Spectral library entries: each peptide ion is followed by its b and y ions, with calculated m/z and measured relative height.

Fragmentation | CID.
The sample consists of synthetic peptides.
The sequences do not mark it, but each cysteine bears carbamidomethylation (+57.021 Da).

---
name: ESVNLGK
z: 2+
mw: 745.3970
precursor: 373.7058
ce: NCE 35
moz: [147.11,204.13,216.13,217.08,265.67,309.18,316.15,317.22,430.19,431.26,530.33,543.28,600.30,617.36]
height: [90,999,6,15,49,17,22,532,9,395,65,14,19,33]
ann: ["y1","y2","y4 2+","b2","y5 2+","y6 2+","b3","y3","b4","y4","y5","b5","b6","y6"]

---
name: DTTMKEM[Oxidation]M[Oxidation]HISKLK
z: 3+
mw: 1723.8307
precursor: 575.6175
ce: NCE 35
moz: [217.08,238.17,260.20,289.14,318.13,363.24,388.29,427.18,436.75,449.17,475.32,510.27,569.22,574.79,577.27,588.41,625.76,638.84,669.28,704.36,706.31,725.47,733.33,754.89,789.87,805.41,853.34,872.50,1000.38,1019.54,1137.44,1148.58,1250.52,1337.55,1465.65]
height: [114,29,76,15,72,44,45,44,56,69,319,637,5,5,13,254,289,465,139,737,172,236,490,999,577,37,42,28,45,13,15,20,11,1,1]
ann: ["b2","y4 2+","y2","b5 2+","b3","y6 2+","y3","b7 2+","y7 2+","b4","y4","y8 2+","b9 2+","y9 2+","b5","y5","b10 2+","y10 2+","b11 2+","y11 2+","b6","y6","b12 2+","y12 2+","b13 2+","y13 2+","b7","y7","b8","y8","b9","y9","b10","b11","b12"]

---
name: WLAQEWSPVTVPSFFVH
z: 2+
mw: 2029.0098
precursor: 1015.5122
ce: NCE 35
moz: [300.17,371.21,402.21,467.25,499.27,516.78,549.28,565.31,608.82,628.31,636.31,701.86,733.37,766.38,814.39,832.44,901.42,922.47,933.48,998.47,1032.55,1097.54,1129.60,1198.59,1216.64,1297.66,1394.71,1402.72,1481.74,1531.76,1628.81,1659.82,1730.85,1775.88,1843.94,1874.95]
height: [5,7,18,1,17,3,12,5,1,47,14,5,999,4,88,136,103,1,157,22,18,71,606,63,393,360,5,213,6,73,15,12,18,8,1,23]
ann: ["b2","b3","y3","y8 2+","b4","y9 2+","y4","y10 2+","y11 2+","b5","y5","y12 2+","y6","y13 2+","b6","y7","b7","y16 2+","y8","b8","y9","b9","y10","b10","y11","b11","b12","y12","b13","y13","b14","y14","y15","b15","y16","b16"]

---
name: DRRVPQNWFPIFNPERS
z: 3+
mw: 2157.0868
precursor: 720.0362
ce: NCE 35
moz: [214.62,262.15,264.16,272.14,312.68,375.18,376.71,391.19,428.24,433.73,480.25,488.25,526.77,527.30,553.79,600.31,602.29,624.36,646.82,648.83,705.38,749.36,752.42,767.88,778.91,816.40,835.93,862.44,865.94,866.46,884.46,943.99,948.98,959.49,1022.04,1052.54,1106.56,1199.61,1292.64,1296.66,1406.69,1409.74,1534.74,1556.81,1631.80,1730.86]
height: [13,74,11,12,6,6,64,12,24,68,75,113,119,80,36,323,112,15,83,58,137,205,22,9,170,38,478,80,16,40,28,58,360,999,4,20,120,16,35,1,15,3,1,1,10,3]
ann: ["b3 2+","y2","b4 2+","b2","b5 2+","y6 2+","b6 2+","y3","b3","b7 2+","y8 2+","y4","b8 2+","b4","y9 2+","b9 2+","y5","b5","y10 2+","b10 2+","b11 2+","y6","b6","y12 2+","b12 2+","y13 2+","b13 2+","y7","y14 2+","b7","b14 2+","y15 2+","b15 2+","y8","y16 2+","b8","y9","b9","y10","b10","y11","b11","y12","b12","y13","y14"]

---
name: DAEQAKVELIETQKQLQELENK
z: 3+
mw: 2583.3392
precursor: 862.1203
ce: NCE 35
moz: [252.14,261.16,316.11,322.16,390.20,436.21,437.24,444.17,492.75,501.27,503.28,515.21,549.30,565.31,613.82,629.34,632.33,643.30,664.34,679.87,728.37,742.37,744.39,760.38,792.42,800.93,856.45,871.42,873.47,912.99,921.99,971.53,977.02,984.50,1001.53,1035.58,1041.54,1071.09,1097.58,1129.62,1135.12,1162.60,1199.64,1219.62,1226.63,1257.68,1327.67,1358.73,1455.73,1487.77,1583.83,1600.85,1711.89,1713.94,1824.97,1842.98,1953.03]
height: [5,162,72,6,93,14,16,62,49,19,299,252,31,124,32,38,245,85,44,208,102,342,277,286,49,310,5,223,384,327,417,756,165,855,577,913,276,999,533,423,252,401,109,330,228,90,63,125,139,79,55,13,6,11,6,3,2]
ann: ["y4 2+","y2","b3","b6 2+","y3","b8 2+","y7 2+","b4","b9 2+","y8 2+","y4","b5","b10 2+","y9 2+","b11 2+","y10 2+","y5","b6","b12 2+","y11 2+","b13 2+","b7","y12 2+","y6","b14 2+","y13 2+","b15 2+","b8","y7","b16 2+","y15 2+","y16 2+","b17 2+","b9","y8","y17 2+","b18 2+","y18 2+","b10","y9","y19 2+","b20 2+","y20 2+","b21 2+","b11","y10","b12","y11","b13","y12","b14","y13","b15","y14","b16","y15","b17"]

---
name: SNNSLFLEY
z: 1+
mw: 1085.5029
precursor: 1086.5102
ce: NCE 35
moz: [311.12,316.13,403.16,424.21,516.24,571.28,663.31,684.36,771.39,776.39,885.44,905.44,999.48]
height: [7,9,14,10,88,128,209,52,34,345,50,999,3]
ann: ["y2","b3","b4","y3","b5","y4","b6","y5","y6","b7","y7","b8","y8"]